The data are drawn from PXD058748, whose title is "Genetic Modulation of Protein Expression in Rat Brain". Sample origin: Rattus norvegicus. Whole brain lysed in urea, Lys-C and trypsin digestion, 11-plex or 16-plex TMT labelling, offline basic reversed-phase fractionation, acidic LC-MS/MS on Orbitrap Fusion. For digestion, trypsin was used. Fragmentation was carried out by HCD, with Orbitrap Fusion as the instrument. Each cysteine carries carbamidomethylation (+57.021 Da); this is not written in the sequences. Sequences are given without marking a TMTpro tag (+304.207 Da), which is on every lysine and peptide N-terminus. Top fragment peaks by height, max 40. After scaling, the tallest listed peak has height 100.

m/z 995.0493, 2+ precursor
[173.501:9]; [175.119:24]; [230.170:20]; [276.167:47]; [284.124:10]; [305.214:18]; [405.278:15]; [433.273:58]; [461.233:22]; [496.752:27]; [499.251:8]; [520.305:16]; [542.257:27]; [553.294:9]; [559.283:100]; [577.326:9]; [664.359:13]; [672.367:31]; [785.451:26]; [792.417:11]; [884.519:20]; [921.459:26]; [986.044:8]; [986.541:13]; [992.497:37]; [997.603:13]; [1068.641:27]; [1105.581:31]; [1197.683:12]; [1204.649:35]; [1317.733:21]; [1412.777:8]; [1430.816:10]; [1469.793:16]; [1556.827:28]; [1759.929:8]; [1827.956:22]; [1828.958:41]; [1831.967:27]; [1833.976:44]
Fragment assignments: y1 = 175.119, y2 = 276.167, y5 = 559.283, y6 = 672.367, y7 = 785.451, y8 = 884.519, y9 = 997.603, y10 = 1068.641, y11 = 1197.683, y13 = 1412.777, y14 = 1469.793, y15 = 1556.827, b1 = 433.273, b2 = 520.305, b3 = 577.326, b4 = 664.359, b5 = 792.417, b6 = 921.459, b7 = 992.497, b8 = 1105.581, b9 = 1204.649, b10 = 1317.733, b11 = 1430.816, y5-NH3 = 542.257, a1 = 405.278, precursor-H2O^2 = 986.044, precursor-NH3^2 = 986.541, int PGE = 284.124, intact tag = 305.214
Best candidate: QSGSQEALVLLPGETR
Confidence: 99%
Other contenders: nothing close
Formula: C79[13C]7H146N22[15N]2O29; Calculated monoisotopic mass: 1988.0863 Da; Error: -1.1 ppm; Explained intensity: 75%; Taxon: Rattus norvegicus